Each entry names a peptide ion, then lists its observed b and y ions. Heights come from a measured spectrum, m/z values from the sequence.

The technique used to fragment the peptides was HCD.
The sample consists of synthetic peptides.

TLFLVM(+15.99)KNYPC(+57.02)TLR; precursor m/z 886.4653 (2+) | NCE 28
175.119 225 y1
215.139 407 b2
288.203 70 y2
362.207 848 b3
475.292 430 b4
574.360 198 b5
599.789 136 y9^2+
646.334 907 y5
649.323 196 y10^2+
705.865 344 y11^2+
721.395 85 b6
779.399 868 y12^2+
809.397 439 y6
835.941 96 y13^2+
849.490 44 b7
923.440 999 y7
963.533 106 b8
1051.535 631 y8
1126.597 164 b9
1198.571 662 y9
1297.639 432 y10
1410.723 172 y11
1557.792 61 y12
1597.812 49 b13

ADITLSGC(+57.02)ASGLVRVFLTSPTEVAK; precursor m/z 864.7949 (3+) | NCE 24
147.113 59 y1
187.071 37 b2
300.155 103 b3
401.203 184 b4
514.287 114 b5
601.319 64 b6
644.361 44 y6
674.385 44 y12^2+
701.361 97 b14^2+
723.919 43 y13^2+
731.393 118 y7
824.430 80 b16^2+
832.441 583 y8
852.488 96 y16^2+
931.496 43 b18^2+
968.022 168 y18^2+
996.533 700 y19^2+
1040.049 999 y20^2+
1092.594 46 y10
1096.591 303 y21^2+
1147.115 287 y22^2+

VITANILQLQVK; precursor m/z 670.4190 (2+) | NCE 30
147.113 109 y1
213.160 540 b2
246.181 122 y2
314.207 193 b3
374.240 147 y3
385.245 34 b4
478.300 18 y8^2+
487.324 252 y4
499.287 104 b5
513.819 4 y9^2+
564.343 27 y10^2+
612.372 140 b6
615.382 291 y5
725.456 13 b7
728.466 796 y6
841.551 249 y7
853.514 17 b8
955.594 503 y8
1026.631 311 y9
1094.657 6 b10
1127.678 999 y10
1240.762 32 y11

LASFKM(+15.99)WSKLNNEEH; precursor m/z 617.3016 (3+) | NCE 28
156.077 999 y1
185.128 540 b2
272.160 129 b3
285.119 221 y2
378.170 38 y6^2+
414.162 39 y3
419.229 21 b4
442.217 85 y7^2+
485.733 50 y8^2+
528.205 93 y4
547.324 24 b5
548.286 77 b9^2+
578.773 56 y9^2+
604.828 111 b10^2+
642.248 267 y5
652.290 169 y10^2+
661.850 38 b11^2+
694.359 41 b6
716.338 234 y11^2+
718.871 25 b12^2+
755.332 294 y6
783.393 134 b13^2+
789.872 201 y12^2+
833.388 984 y13^2+
847.914 236 b14^2+
868.907 345 y14^2+
880.439 43 b7
883.427 82 y7
967.471 66 b8
970.459 60 y8
1095.566 20 b9
1156.538 39 y9
1208.650 12 b10
1303.574 26 y10

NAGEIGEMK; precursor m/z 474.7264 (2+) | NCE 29
147.113 208 y1
186.087 358 b2
243.109 48 b3
278.153 271 y2
289.154 8 y5^2+
353.676 10 y6^2+
372.151 52 b4
407.196 32 y3
464.217 433 y4
577.301 325 y5
706.344 171 y6
763.365 999 y7
834.403 171 y8

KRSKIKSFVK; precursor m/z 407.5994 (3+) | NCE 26
147.113 458 y1
246.181 62 y2
307.211 138 b5^2+
361.234 90 y6^2+
371.258 270 b6^2+
480.282 222 y4
488.309 262 b8^2+
500.330 93 b4
537.843 999 b9^2+
546.848 182 y9^2+
608.377 225 y5
613.414 148 b5

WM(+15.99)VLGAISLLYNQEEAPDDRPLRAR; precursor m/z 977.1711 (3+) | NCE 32
175.119 79 y1
334.122 999 b2
384.751 229 y6^2+
433.190 674 b3
442.265 241 y7^2+
546.274 41 b4
548.305 53 y9^2+
583.823 94 y10^2+
603.296 52 b5
612.394 130 y5
648.344 47 y11^2+
674.333 78 b6
768.495 363 y6
776.895 51 y13^2+
883.522 333 y7
915.448 129 y15^2+
971.990 62 y16^2+
1028.532 74 y17^2+
1072.048 514 y18^2+
1128.590 356 y19^2+
1164.109 180 y20^2+
1192.620 752 y21^2+
1249.161 541 y22^2+
1298.696 619 y23^2+

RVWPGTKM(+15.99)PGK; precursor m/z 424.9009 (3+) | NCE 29
147.113 151 y1
204.134 65 y2
221.632 127 b3^2+
224.615 6 y4^2+
270.158 44 b4^2+
288.662 35 y5^2+
298.669 20 b5^2+
301.187 326 y3
339.186 59 y6^2+
349.193 14 b6^2+
367.697 5 y7^2+
416.223 174 y8^2+
442.256 999 b3
448.222 143 y4
486.758 86 b8^2+
509.263 18 y9^2+
535.284 8 b9^2+
539.309 6 b4
563.795 72 b10^2+
576.317 126 y5
596.330 273 b5
677.365 126 y6
697.378 144 b6
734.387 185 y7
825.473 199 b7
831.439 79 y8
972.508 23 b8

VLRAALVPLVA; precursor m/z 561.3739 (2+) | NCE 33
189.123 254 y2
213.160 16 b2
302.207 11 y3
312.713 9 b6^2+
362.247 86 b7^2+
369.261 11 b3
399.260 192 y4
410.774 390 b8^2+
440.298 3 b4
467.316 32 b9^2+
498.329 7 y5
511.335 20 b5
516.850 5 b10^2+
624.419 155 b6
723.488 999 b7
820.540 14 b8
909.588 4 y9
933.624 692 b9
1032.693 5 b10

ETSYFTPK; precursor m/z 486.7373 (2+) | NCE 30
147.113 252 y1
231.098 71 b2
244.166 999 y2
328.176 85 y5^2+
345.213 563 y3
371.692 39 y6^2+
422.216 32 y7^2+
492.282 632 y4
655.345 360 y5
742.377 564 y6
843.425 72 y7

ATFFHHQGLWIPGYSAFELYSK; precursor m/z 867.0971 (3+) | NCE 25
147.113 39 y1
234.145 25 y2
397.208 31 y3
520.259 180 b9^2+
613.299 903 b10^2+
631.309 999 y11^2+
639.335 40 y5
669.841 772 b11^2+
687.851 124 y12^2+
718.367 34 b12^2+
741.347 58 b6
746.878 42 b13^2+
786.403 62 y6
828.410 35 b14^2+
857.440 53 y7
944.472 95 y8
1039.511 184 b9
1107.536 50 y9
1164.557 87 y10
1225.590 114 b10
1261.610 919 y11
1338.674 310 b11
1374.694 44 y12

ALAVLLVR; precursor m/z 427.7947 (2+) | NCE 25
175.119 38 y1
185.128 477 b2
250.681 12 y4^2+
256.166 257 b3
274.187 45 y2
300.216 11 y5^2+
335.734 9 y6^2+
355.234 58 b4
387.271 149 y3
392.276 15 y7^2+
468.318 17 b5
500.355 432 y4
581.402 6 b6
599.424 310 y5
670.461 999 y6
783.545 13 y7